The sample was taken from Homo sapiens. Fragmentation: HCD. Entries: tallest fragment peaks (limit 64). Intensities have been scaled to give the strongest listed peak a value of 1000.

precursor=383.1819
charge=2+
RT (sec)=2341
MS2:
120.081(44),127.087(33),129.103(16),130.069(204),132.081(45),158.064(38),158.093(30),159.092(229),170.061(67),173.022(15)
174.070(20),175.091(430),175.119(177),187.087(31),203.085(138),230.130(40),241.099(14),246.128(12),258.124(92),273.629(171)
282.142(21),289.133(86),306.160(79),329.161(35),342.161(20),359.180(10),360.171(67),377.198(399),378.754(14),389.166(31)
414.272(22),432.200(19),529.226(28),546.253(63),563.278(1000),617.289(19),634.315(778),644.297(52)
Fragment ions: 175.119 [y1+ +R]; 306.160 [y2+ +M]; 377.198 [y3+ +A]; 563.278 [y4+ +W]; 282.142 [y4++]; 634.315 [y5+ +A]; 203.085 [b2+ +MA]; 389.166 [b3+ +W]; 158.093 [y1-NH3+]; 289.133 [y2-NH3+]; 360.171 [y3-NH3+]; 546.253 [y4-NH3+]; 273.629 [y4-NH3++]; 617.289 [y5-NH3+]; 175.091 [a2+]; 230.130 [internal AW-CO]; 258.124 [internal AW]; 329.161 [internal AWA]; 159.092 [immonium W]
Peptide candidates:
#1 MAWAMR: firm, 99%
Monoisotopic mass: 764.3462 Da
Organism: Homo sapiens
Order taken from the database: none